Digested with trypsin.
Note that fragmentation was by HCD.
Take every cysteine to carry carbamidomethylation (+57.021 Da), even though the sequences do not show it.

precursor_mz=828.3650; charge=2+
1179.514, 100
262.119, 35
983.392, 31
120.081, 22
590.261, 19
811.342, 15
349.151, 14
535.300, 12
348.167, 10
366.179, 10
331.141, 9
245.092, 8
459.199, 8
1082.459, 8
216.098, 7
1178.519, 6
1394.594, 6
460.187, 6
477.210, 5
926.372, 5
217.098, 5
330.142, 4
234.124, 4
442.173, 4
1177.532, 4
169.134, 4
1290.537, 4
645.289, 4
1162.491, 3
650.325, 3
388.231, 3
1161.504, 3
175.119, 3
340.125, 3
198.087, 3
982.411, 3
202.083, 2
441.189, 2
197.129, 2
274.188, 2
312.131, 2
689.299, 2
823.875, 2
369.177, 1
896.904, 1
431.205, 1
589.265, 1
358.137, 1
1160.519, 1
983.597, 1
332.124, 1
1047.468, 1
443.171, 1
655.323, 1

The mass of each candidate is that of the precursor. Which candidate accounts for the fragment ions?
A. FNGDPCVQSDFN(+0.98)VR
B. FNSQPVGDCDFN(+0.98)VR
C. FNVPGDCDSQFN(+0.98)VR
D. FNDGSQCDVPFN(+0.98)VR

B fits best. Ion types: b and y; matched: 4 for A, 12 for B, 4 for C and 4 for D.

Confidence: 99%
Fragment assignments: 1179.514 [y10], 262.119 [b2], 983.392 [y8], 120.081 [imm(F)], 590.261 [y10^2], 811.342 [y6], 349.151 [b3], 331.141 [b3-H2O], 245.092 [b2-NH3], 459.199 [b4-H2O], 1082.459 [y9], 216.098 [SQ internal], 1394.594 [y12], 460.187 [b4-NH3], 477.210 [b4], 926.372 [y7], 330.142 [NSQ internal], 234.124 [a2], 169.134 [PV-CO internal], 1290.537 [y11-NH3], 645.289 [y11-H2O^2], 1162.491 [y10-NH3], 1161.504 [y10-H2O], 175.119 [y1], 198.087 [SQ-H2O internal], 202.083 [NS internal], 197.129 [PV internal], 274.188 [y2], 312.131 [NSQ-H2O internal], 689.299 [y12-NH3^2], 369.177 [PVGD internal], 332.124 [b3-NH3], 655.323 [b6-H2O]